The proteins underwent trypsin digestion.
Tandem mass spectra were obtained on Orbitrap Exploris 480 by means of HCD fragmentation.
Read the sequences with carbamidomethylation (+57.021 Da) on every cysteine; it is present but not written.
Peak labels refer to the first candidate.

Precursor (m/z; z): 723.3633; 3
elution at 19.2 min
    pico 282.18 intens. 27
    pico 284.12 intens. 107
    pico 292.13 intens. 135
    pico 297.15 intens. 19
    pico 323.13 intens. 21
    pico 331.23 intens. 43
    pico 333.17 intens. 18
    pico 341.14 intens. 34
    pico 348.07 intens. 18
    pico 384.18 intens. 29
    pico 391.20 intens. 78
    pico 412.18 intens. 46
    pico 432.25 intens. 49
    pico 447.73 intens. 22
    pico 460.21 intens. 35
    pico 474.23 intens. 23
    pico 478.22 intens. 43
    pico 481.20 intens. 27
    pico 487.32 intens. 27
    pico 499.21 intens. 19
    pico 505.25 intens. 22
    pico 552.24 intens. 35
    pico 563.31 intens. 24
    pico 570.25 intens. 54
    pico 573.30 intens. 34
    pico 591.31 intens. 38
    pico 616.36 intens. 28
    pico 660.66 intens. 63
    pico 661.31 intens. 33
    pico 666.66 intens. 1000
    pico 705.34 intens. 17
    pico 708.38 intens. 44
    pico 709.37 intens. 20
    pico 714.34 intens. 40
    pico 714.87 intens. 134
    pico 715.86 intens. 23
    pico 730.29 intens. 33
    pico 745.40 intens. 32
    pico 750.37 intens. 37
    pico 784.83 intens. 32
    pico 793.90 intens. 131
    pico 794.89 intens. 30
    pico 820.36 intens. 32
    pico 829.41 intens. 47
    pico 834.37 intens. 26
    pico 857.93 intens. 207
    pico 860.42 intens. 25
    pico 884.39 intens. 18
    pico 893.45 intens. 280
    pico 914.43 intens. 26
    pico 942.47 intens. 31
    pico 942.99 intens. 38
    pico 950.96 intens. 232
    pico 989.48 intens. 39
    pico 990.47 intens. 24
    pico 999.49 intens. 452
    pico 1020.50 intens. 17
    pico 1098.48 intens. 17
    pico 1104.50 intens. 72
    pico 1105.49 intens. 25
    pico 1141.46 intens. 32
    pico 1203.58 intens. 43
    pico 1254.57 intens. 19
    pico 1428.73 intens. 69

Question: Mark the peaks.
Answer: 331.23 = y3, 487.32 = y5, 616.36 = y6, 745.40 = y7, 860.42 = y8, 989.48 = y9, 1104.50 = y10, 1203.58 = y11, 1428.73 = y13, 714.87 = y13^2, 750.37 = y14^2, 793.90 = y15^2, 829.41 = y16^2, 857.93 = y17^2, 893.45 = y18^2, 950.96 = y19^2, 999.49 = y20^2, 666.66 = y20^3, 990.47 = y20-H2O^2, 284.12 = int(PDA), 412.18 = int(PDAGA), 499.21 = int(PDAGAS)

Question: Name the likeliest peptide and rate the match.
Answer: {"AVPDAGASAPKVDEDEEGVLAK": "99%"}